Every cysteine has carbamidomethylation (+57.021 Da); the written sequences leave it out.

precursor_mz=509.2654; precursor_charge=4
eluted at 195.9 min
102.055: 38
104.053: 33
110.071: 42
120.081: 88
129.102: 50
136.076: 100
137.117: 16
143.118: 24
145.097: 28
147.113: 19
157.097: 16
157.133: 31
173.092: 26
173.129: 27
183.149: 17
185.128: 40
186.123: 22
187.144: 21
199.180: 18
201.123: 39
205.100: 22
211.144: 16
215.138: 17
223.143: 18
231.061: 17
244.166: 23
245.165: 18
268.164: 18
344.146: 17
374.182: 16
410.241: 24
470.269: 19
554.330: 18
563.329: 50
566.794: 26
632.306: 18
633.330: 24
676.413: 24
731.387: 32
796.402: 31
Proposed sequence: ATLAALETMDTGKPFLHAF
Estimated probability: 90%
Modifications: none
Chemical formula: C93H144N22O27S
Calculated monoisotopic mass: 2033.0292 Da
Explained intensity: 33%
Backbone bonds with an ion: 4 of 18
Protein match: Retinaldehyde dehydrogenase 3 (ALDH1A3, P47895)
Position in protein: 112-130
Taxon: Homo sapiens
Residues whose order the peaks leave open: A1-T2, L3-M9, D10-K13, P14-L16, H17-F19
Interpreted peaks:
  120.08 immonium F
  110.07 immonium H
  102.06 immonium E
  104.05 immonium M
  731.39 y6
  145.10 a2
  173.09 b2
  566.79 y10++
  410.24 b5-H2O
  268.16 b3-H2O
  374.18 y3

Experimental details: The sample originates from Homo sapiens. Recorded for this sample: material: prostate tissue (FFPE); method: Super-SILAC spike-in, Q Exactive; extract: whole cell protein extract, FASP, SAX fractionated. Dissociation method: HCD.